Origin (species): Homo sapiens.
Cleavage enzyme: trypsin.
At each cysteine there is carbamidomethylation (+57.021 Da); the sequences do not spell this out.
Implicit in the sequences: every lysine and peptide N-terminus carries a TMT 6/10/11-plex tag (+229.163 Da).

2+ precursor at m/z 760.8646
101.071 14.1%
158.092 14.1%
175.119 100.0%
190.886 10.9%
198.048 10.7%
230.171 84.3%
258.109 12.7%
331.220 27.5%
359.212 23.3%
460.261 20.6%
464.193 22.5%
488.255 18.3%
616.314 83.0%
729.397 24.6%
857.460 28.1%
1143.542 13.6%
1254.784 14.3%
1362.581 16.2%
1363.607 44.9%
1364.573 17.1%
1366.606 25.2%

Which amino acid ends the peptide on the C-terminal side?
R = arginine.

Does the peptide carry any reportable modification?
No, none.

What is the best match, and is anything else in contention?
EEQLQAECER (prob. 0.99)

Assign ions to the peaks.
175.119 y1; 464.193 y3; 359.212 b1; 488.255 b2; 616.314 b3; 729.397 b4; 857.460 b5; 158.092 y1-17; 331.220 a1; 460.261 a2; 258.109 internal EQ; 101.071 Imm-Q; 230.171 whole tag

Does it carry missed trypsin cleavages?
No site was missed.

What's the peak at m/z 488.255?
For m/z 488.255, the assignment is b2: the first 2 residues (EE), charge 1+.

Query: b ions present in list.
b1, b2, b3, b4 and b5.

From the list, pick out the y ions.
y1 and y3.